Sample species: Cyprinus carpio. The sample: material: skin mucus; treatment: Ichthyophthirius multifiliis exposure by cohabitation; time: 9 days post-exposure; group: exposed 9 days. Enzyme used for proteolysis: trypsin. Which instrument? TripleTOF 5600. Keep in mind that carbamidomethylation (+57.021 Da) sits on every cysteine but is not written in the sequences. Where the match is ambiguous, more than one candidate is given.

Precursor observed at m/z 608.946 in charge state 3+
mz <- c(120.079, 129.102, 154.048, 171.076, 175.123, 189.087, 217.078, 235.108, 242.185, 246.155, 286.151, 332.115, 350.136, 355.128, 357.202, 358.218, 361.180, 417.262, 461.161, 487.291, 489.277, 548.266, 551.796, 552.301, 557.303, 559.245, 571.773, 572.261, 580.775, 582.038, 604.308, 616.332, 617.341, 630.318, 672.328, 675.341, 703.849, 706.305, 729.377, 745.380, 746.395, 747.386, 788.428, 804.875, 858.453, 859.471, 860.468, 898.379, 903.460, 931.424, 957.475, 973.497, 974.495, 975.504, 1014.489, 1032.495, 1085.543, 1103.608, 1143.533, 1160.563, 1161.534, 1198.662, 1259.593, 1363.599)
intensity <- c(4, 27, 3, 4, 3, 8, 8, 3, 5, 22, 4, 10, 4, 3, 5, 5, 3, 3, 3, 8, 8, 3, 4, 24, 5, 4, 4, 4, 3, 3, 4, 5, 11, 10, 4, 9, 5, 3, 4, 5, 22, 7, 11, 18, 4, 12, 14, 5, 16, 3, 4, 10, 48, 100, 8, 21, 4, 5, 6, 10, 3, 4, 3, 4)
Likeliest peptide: SEDSFVQEDLADKDAR
Reliability: secure, 99%
Share of listed intensity explained: 33%; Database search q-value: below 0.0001
Assignments: y2 = 246.155; y3 = 361.180; y4 = 489.277; y5 = 604.308; y6 = 675.341; y7 = 788.428; y8 = 903.460; y9 = 1032.495; y10 = 1160.563; y10++ = 580.775; y11++ = 630.318; y12++ = 703.849; y14++ = 804.875; b2 = 217.078; b3 = 332.115; y9-H2O = 1014.489; y10-NH3 = 1143.533; y10-H2O++ = 571.773; y10-NH3++ = 572.261; a2 = 189.087; int DSF = 350.136; imm F = 120.079